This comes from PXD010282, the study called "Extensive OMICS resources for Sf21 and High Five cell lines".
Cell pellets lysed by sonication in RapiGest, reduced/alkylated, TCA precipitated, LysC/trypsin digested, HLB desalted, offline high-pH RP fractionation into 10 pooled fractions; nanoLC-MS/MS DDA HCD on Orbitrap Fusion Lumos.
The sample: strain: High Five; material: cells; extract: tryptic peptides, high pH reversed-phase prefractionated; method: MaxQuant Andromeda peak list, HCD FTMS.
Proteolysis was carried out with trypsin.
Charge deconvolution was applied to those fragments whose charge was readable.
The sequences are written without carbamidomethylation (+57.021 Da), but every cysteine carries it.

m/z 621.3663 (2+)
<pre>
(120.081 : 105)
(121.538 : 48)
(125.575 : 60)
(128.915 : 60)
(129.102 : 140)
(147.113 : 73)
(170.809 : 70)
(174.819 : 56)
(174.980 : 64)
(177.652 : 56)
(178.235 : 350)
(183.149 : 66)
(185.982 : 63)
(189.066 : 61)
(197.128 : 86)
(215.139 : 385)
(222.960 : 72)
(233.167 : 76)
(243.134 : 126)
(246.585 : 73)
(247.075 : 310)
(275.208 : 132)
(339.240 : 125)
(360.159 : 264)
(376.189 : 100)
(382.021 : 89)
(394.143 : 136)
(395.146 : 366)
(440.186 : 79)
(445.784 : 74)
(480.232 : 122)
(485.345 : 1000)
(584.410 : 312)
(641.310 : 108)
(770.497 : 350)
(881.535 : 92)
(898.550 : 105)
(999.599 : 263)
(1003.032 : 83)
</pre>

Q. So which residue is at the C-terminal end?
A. Lysine, K.

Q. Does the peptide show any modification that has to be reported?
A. No reportable modification.

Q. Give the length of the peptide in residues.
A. 10 amino acid residues.

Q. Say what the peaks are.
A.
147.113: y1
275.208: y2
485.345: y4
584.410: y5
770.497: y6
898.550: y7
999.599: y8
243.134: b2
129.102: y1-H2O
215.139: a2
197.128: int(VP)
339.240: int(PLK)

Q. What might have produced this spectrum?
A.
1. ELTQWVPLKK 0.99

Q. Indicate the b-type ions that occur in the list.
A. b2.